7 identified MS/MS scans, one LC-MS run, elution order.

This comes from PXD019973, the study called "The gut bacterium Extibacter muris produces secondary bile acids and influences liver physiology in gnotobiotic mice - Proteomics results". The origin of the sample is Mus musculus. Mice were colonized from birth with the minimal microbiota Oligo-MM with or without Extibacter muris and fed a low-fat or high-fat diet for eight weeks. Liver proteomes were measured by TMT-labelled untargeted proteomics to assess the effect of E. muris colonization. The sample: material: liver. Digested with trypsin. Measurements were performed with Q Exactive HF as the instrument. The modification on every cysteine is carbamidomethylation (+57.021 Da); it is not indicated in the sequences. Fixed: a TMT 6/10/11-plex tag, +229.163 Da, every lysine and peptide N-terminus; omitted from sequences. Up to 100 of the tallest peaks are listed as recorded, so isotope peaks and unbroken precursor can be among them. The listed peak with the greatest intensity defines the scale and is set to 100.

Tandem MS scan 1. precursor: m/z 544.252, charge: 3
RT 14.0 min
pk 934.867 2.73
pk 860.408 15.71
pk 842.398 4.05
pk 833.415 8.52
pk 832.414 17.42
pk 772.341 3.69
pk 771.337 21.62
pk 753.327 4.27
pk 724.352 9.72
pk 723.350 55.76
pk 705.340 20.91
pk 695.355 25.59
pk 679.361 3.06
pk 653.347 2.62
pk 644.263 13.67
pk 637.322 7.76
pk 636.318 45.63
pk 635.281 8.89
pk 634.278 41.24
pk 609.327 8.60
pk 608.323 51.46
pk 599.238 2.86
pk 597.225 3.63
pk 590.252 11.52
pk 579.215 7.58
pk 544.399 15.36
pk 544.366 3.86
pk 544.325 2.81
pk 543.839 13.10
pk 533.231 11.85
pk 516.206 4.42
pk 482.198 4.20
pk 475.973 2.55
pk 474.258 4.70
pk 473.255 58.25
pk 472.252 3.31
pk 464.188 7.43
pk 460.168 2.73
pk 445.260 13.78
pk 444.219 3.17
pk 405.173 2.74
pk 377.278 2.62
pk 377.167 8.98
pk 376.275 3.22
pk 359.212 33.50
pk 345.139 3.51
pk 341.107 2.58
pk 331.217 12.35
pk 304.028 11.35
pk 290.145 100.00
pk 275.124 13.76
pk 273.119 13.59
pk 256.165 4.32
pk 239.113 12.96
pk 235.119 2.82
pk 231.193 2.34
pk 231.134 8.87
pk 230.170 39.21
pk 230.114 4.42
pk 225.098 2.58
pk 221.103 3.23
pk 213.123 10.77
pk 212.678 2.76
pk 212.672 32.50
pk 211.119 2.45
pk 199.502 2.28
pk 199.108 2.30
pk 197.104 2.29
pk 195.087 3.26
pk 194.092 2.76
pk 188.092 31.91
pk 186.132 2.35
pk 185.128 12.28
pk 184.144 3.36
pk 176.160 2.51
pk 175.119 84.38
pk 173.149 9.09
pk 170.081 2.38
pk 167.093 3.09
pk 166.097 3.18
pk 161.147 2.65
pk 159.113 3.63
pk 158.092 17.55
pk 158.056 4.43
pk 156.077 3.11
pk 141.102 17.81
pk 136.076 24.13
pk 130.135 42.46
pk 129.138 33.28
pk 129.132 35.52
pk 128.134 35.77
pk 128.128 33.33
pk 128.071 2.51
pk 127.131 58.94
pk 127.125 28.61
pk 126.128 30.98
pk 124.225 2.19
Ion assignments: 290.145: y2, 175.119: y1, 127.131: reporter, 473.255: b2, 723.350: b4, 608.323: a3, 636.318: b3, 130.135: reporter, 634.278: y5, 230.170: whole tag, 128.134: reporter, 129.132: reporter, 359.212: b1, 128.128: reporter, 129.138: reporter, 126.128: reporter, 127.125: reporter, 695.355: a4, 136.076: imm(Y), 771.337: y6, 705.340: b4-H2O, 158.092: y1-NH3, 832.414: a5, 860.408: b5, 445.260: a2, 275.124: int(HH), 273.119: y2-NH3, 239.113: int(HT), 331.217: a1, 533.231: y4, 724.352: b4 M+1, 377.167: y6-H2O++, 635.281: y5 M+1, 609.327: a3 M+1, 833.415: a5 M+1, 637.322: b3 M+1, 474.258: b2 M+1, 230.114: int(TQ), 516.206: y4-NH3, 753.327: y6-H2O, 482.198: int(HTQD), 842.398: b5-H2O, 772.341: y6 M+1, 345.139: int(TQD), 221.103: int(HT-H2O), 405.173: y3, 460.168: int(TQDD), 225.098: int(SH), 211.119: int(HT-CO), 197.104: int(SH-CO)
Sequence: ENYSHHTQDDR
Match probability: 0.99
Molecular formula: C64[13C]4H100N21[15N]O25
Calculated monoisotopic mass: 1629.7335 Da
Source protein: TAF15 RNA polymerase II, TATA box binding protein (TBP)-associated factor (Taf15, Q8BQ46)

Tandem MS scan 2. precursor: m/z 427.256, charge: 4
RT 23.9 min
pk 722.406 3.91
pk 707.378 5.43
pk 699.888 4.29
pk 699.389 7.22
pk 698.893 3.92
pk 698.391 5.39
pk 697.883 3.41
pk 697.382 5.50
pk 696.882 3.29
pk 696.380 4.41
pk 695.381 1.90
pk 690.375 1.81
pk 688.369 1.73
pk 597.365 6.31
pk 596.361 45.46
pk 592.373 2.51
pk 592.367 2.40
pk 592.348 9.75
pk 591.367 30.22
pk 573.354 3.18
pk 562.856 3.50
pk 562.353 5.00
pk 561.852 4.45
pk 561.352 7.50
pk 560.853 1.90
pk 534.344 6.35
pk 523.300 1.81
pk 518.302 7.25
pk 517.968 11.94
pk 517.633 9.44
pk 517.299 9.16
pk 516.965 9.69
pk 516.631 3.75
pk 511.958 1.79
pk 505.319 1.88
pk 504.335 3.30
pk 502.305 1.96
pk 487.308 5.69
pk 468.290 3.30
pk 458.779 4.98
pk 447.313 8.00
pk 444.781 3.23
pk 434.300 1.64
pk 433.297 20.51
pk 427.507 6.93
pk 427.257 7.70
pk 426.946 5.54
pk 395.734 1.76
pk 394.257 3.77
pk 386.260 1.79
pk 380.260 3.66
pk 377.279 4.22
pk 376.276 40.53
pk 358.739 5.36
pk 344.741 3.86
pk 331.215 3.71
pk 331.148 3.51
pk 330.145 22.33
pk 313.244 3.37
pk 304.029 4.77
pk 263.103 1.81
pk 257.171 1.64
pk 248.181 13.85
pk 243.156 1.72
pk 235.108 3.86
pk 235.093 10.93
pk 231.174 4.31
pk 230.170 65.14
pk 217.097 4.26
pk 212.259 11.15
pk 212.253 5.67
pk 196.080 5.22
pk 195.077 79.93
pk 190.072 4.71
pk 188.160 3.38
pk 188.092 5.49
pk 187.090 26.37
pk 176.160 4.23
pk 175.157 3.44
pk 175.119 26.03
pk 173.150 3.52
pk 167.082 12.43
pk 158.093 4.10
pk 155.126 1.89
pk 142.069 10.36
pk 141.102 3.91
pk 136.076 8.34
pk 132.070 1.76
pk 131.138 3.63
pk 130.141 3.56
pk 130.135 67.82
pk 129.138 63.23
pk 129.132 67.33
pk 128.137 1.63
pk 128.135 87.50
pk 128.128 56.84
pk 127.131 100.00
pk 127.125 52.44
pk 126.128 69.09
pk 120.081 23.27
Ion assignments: 127.131: reporter, 128.135: reporter, 126.128: reporter, 130.135: reporter, 129.132: reporter, 230.170: whole tag, 129.138: reporter, 128.128: reporter, 127.125: reporter, 175.119: y1, 427.257: precursor++++, 427.507: precursor++++ M+1, 358.739: b2++, 458.779: b4++, 231.174: whole tag M+1, 158.093: y1-NH3, 394.257: b3++, 331.215: y3++, 131.138: reporter, 130.141: reporter, 468.290: b6+++, 523.300: b5++, 395.734: y4++, 128.137: reporter
Sequence: EKAEEKER
Match probability: 0.90
Molecular formula: C65[13C]12H131N16[15N]3O23
Calculated monoisotopic mass: 1704.9979 Da
Source protein: Leucine-rich repeat-containing protein 59 (Lrrc59, Q922Q8)

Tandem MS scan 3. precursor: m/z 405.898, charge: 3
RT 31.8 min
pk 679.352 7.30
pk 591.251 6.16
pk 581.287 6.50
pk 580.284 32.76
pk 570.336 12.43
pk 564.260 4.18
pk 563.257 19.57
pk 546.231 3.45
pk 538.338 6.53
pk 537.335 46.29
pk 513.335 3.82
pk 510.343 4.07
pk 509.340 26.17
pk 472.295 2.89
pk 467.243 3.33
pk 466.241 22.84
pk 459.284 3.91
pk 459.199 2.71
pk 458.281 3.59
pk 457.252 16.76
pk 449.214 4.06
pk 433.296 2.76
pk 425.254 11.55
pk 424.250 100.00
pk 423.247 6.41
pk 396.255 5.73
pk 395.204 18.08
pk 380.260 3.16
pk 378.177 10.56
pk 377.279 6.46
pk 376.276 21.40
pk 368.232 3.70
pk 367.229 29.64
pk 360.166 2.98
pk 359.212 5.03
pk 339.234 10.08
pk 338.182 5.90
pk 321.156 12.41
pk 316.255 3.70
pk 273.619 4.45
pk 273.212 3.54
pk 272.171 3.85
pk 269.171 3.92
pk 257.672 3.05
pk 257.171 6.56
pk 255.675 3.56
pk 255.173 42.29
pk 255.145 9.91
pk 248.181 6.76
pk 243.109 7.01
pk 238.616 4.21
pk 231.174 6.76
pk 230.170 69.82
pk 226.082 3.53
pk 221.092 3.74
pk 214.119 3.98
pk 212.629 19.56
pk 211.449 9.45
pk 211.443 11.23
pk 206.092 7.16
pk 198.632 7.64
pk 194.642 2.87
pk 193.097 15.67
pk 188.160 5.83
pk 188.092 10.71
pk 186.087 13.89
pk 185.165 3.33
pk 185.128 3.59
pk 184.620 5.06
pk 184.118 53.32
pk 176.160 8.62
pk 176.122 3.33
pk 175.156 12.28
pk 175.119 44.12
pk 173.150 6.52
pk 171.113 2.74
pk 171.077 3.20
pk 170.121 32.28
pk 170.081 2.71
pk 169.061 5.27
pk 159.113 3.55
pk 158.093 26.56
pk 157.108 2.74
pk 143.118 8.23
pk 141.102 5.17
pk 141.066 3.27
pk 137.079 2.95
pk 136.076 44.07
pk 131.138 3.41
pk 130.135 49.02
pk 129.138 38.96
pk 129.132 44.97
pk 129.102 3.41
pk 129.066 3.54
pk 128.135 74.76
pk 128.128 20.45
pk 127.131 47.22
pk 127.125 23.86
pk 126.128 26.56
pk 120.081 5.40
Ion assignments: 424.250: b2, 128.135: reporter, 230.170: whole tag, 184.118: b1++, 130.135: reporter, 127.131: reporter, 537.335: b3, 129.132: reporter, 175.119: y1, 136.076: imm(Y), 129.138: reporter, 580.284: y5, 367.229: b1, 126.128: reporter, 158.093: y1-NH3, 509.340: a3, 127.125: reporter, 466.241: y4, 128.128: reporter, 563.257: y5-NH3, 212.629: b2++, 395.204: y3, 193.097: int(GY-CO), 186.087: int(NA), 321.156: y2-NH3, 425.254: b2 M+1, 378.177: y3-NH3, 339.234: a1, 143.118: int(GL-CO), 679.352: y6, 243.109: int(NAG), 231.174: whole tag M+1, 538.338: b3 M+1, 581.287: y5 M+1, 338.182: y2, 396.255: a2, 184.620: b1++ M+1, 564.260: y5-NH3 M+1, 510.343: a3 M+1, 449.214: y4-NH3, 214.119: int(VN), 269.171: b3++, 221.092: int(GY), 368.232: b1 M+1, 129.066: int(AG), 131.138: reporter, 176.122: y1 M+1, 467.243: y4 M+1, 137.079: imm(Y) M+1, 171.113: int(GL), 157.108: y1-H2O
Sequence: HGLVNAGYR
Match probability: 0.99
Molecular formula: C51[13C]4H87N16[15N]O14
Calculated monoisotopic mass: 1214.6723 Da
Source protein: Sarcosine dehydrogenase, mitochondrial (Sardh, Q99LB7)

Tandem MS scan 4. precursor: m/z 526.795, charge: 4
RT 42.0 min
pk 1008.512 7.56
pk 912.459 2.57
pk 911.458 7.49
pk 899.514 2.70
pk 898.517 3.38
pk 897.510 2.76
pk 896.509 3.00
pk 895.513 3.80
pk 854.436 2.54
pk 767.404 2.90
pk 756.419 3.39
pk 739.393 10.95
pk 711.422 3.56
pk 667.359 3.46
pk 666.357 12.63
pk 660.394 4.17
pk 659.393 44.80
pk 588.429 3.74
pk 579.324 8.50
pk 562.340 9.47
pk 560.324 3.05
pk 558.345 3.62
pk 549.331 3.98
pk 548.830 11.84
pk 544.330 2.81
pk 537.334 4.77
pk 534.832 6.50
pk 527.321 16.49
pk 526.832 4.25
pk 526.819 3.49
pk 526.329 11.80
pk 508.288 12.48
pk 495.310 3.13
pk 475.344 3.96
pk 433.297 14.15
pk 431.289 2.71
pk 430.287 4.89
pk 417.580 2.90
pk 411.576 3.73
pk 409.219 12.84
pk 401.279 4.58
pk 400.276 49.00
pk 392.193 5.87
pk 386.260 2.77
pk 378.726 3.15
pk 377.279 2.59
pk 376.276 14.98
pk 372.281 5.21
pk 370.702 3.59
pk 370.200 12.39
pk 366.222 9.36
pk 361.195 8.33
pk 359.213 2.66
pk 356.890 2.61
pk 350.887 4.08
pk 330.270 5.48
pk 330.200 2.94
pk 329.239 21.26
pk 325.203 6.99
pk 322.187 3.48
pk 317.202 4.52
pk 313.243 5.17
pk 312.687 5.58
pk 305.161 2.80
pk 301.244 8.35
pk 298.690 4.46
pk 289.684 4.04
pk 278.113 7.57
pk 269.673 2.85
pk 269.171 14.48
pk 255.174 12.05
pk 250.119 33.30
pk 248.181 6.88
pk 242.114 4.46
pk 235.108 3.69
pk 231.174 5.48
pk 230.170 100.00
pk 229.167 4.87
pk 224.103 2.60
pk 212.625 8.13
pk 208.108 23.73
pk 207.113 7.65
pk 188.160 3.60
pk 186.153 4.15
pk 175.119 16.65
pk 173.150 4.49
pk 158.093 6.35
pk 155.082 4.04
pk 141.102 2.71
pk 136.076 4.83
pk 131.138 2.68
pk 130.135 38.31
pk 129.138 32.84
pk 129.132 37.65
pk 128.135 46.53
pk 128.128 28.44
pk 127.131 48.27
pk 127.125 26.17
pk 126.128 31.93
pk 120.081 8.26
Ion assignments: 230.170: whole tag, 400.276: b2, 127.131: reporter, 128.135: reporter, 130.135: reporter, 129.132: reporter, 129.138: reporter, 126.128: reporter, 128.128: reporter, 127.125: reporter, 329.239: b1, 175.119: y1, 269.171: b3++, 409.219: y3, 666.357: y6, 508.288: y4, 370.200: b5++, 548.830: b6++, 739.393: b5, 366.222: b6+++, 579.324: y5, 301.244: a1, 361.195: b5-H2O++, 120.081: imm(F), 1008.512: y10, 911.458: y9, 158.093: y1-NH3, 392.193: y3-NH3, 312.687: b4++, 231.174: whole tag M+1, 372.281: a2, 537.334: b3, 401.279: b2 M+1, 242.114: int(PGS), 549.331: b6++ M+1, 370.702: b5++ M+1, 322.187: y2, 667.359: y6 M+1, 560.324: int(SDK), 417.580: b8+++, 767.404: y7, 269.673: b3++ M+1, 305.161: y2-NH3, 131.138: reporter, 224.103: int(PGS-H2O), 912.459: y9 M+1, 854.436: y8
Sequence: VAHSDKPGSTSAVSFR
Match probability: 0.99
Molecular formula: C86[13C]8H152N24[15N]2O28
Calculated monoisotopic mass: 2103.1478 Da
Source protein: Vesicle-associated membrane protein-associated protein A (Vapa, Q9WV55)

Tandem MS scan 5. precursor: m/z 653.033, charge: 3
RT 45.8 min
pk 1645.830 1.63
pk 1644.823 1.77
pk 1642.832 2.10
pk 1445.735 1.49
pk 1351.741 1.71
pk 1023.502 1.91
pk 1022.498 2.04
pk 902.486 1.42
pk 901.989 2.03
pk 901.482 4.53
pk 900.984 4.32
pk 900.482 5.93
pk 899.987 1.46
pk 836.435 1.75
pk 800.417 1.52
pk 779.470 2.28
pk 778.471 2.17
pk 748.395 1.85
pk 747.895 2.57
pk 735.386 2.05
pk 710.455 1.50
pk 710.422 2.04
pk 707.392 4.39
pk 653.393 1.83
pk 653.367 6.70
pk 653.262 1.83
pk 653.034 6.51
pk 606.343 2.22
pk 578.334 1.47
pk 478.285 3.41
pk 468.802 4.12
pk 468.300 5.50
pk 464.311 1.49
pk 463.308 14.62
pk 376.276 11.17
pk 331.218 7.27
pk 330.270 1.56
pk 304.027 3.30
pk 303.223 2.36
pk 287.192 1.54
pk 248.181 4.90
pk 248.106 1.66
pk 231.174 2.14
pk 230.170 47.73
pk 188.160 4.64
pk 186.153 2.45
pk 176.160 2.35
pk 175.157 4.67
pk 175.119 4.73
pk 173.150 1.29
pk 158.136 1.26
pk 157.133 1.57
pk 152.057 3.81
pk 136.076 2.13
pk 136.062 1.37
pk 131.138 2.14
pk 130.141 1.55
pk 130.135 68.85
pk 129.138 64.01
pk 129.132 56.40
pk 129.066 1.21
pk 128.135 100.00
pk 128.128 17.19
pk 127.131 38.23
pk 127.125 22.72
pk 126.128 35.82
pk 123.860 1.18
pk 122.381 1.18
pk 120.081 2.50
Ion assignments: 128.135: reporter, 130.135: reporter, 129.138: reporter, 129.132: reporter, 230.170: whole tag, 127.131: reporter, 126.128: reporter, 127.125: reporter, 128.128: reporter, 463.308: y2, 376.276: y1, 331.218: b1, 653.367: precursor+++ M+1, 653.034: precursor+++, 468.300: y4++, 707.392: a4, 468.802: y4++ M+1, 478.285: b2, 747.895: b9++, 120.081: imm(F), 303.223: a1, 606.343: b3, 131.138: reporter, 231.174: whole tag M+1, 735.386: b4, 1022.498: b7, 1023.502: b7 M+1, 748.395: b9++ M+1, 836.435: b5, 1351.741: y8, 130.141: reporter, 464.311: y2 M+1, 578.334: y3
Sequence: TFQETADKDSK
Match probability: 0.99
Molecular formula: C77[13C]12H144N17[15N]3O28
Calculated monoisotopic mass: 1956.0773 Da
Source protein: Bile acid-CoA:amino acid N-acyltransferase (Baat, Q91X34)

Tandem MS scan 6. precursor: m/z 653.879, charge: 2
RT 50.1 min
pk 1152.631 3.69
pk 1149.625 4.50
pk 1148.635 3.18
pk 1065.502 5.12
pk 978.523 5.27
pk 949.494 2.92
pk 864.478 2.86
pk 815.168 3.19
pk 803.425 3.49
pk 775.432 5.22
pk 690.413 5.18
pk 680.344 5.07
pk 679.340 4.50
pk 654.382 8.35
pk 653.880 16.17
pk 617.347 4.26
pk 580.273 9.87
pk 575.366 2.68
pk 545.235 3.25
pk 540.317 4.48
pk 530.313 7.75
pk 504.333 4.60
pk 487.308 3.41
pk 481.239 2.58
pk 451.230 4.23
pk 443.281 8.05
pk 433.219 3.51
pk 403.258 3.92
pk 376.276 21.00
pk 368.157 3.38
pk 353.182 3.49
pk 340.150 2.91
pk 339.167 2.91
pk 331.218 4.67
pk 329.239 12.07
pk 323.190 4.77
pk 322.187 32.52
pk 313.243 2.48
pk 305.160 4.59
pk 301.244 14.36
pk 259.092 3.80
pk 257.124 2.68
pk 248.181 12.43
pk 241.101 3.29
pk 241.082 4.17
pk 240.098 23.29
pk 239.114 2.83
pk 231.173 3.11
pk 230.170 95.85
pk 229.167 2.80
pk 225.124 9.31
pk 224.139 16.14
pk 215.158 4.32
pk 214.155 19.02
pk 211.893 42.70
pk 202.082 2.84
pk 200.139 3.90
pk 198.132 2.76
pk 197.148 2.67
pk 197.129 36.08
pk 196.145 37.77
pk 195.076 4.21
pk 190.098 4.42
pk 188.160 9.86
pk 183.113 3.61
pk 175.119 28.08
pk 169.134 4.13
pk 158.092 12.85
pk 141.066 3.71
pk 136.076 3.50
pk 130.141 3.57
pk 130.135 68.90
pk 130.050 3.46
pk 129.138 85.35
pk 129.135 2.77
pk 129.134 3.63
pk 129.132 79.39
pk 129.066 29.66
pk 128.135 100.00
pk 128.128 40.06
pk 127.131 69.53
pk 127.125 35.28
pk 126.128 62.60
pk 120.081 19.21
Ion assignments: 128.135: reporter, 230.170: whole tag, 129.138: reporter, 129.132: reporter, 127.131: reporter, 130.135: reporter, 126.128: reporter, 128.128: reporter, 127.125: reporter, 376.276: y1, 653.880: precursor++, 301.244: a1, 329.239: b1, 654.382: precursor++ M+1, 443.281: b2, 530.313: b3, 978.523: y6, 775.432: a5, 690.413: y3, 504.333: y2, 617.347: b4, 129.134: reporter, 130.141: reporter, 803.425: b5, 487.308: y2-NH3, 231.173: whole tag M+1, 864.478: y5, 129.135: reporter
Sequence: VNSSWQK
Match probability: 0.90
Molecular formula: C53[13C]8H97N13[15N]2O16
Calculated monoisotopic mass: 1305.7447 Da
Source protein: Pyridoxal phosphate homeostasis protein (Plpbp, Q9Z2Y8)

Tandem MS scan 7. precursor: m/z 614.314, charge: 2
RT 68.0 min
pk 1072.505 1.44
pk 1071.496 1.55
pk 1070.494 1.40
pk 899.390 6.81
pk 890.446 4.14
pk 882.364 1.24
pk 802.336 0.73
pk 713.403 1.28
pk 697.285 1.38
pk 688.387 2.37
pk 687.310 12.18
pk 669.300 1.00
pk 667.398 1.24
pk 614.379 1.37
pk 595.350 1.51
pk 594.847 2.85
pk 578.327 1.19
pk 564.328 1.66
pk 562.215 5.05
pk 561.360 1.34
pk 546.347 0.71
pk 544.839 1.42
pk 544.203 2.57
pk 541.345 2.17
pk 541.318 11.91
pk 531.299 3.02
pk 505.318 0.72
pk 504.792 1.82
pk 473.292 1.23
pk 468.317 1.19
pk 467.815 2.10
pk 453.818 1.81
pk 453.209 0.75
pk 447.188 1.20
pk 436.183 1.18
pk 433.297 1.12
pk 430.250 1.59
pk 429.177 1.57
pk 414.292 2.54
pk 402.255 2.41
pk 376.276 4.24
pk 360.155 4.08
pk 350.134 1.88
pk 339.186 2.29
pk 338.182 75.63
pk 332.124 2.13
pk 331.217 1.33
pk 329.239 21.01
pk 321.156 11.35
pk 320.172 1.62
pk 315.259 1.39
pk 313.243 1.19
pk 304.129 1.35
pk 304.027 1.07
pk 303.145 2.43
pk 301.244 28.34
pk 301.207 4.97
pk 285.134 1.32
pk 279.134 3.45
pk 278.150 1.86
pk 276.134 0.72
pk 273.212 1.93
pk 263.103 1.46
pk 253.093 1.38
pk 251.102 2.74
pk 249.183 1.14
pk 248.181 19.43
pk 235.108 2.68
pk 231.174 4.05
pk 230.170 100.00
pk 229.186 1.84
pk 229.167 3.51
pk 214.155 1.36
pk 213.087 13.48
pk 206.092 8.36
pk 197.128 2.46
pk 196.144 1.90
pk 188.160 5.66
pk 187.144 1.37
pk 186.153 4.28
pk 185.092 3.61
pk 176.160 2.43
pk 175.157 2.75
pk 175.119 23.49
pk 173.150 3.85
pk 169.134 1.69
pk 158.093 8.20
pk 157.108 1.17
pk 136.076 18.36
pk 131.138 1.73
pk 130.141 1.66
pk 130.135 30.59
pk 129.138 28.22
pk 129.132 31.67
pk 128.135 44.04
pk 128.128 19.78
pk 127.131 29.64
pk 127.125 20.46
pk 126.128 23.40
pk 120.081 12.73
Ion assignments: 230.170: whole tag, 338.182: y2, 128.135: reporter, 129.132: reporter, 130.135: reporter, 127.131: reporter, 301.244: a1, 129.138: reporter, 175.119: y1, 126.128: reporter, 329.239: b1, 127.125: reporter, 128.128: reporter, 136.076: imm(Y), 213.087: int(PD), 120.081: imm(F), 687.310: y5, 541.318: b3, 321.156: y2-NH3, 158.093: y1-NH3, 899.390: y7, 562.215: int(PDFSD), 890.446: b6, 360.155: int(PDF), 231.174: whole tag M+1, 185.092: int(PD-CO), 235.108: int(FS), 688.387: b4, 339.186: y2 M+1, 332.124: int(DFS-H2O), 350.134: int(DFS), 131.138: reporter, 130.141: reporter, 320.172: y2-H2O, 263.103: int(DF), 882.364: y7-NH3, 447.188: int(PDFS), 436.183: y3-NH3, 157.108: y1-H2O, 669.300: y5-H2O, 453.209: y3, 802.336: y6
Sequence: VPDFSDYR
Match probability: 0.99
Molecular formula: C53[13C]4H83N12[15N]O17
Calculated monoisotopic mass: 1226.6134 Da
Source protein: Cytochrome b-c1 complex subunit Rieske, mitochondrial (Uqcrfs1, Q9CR68)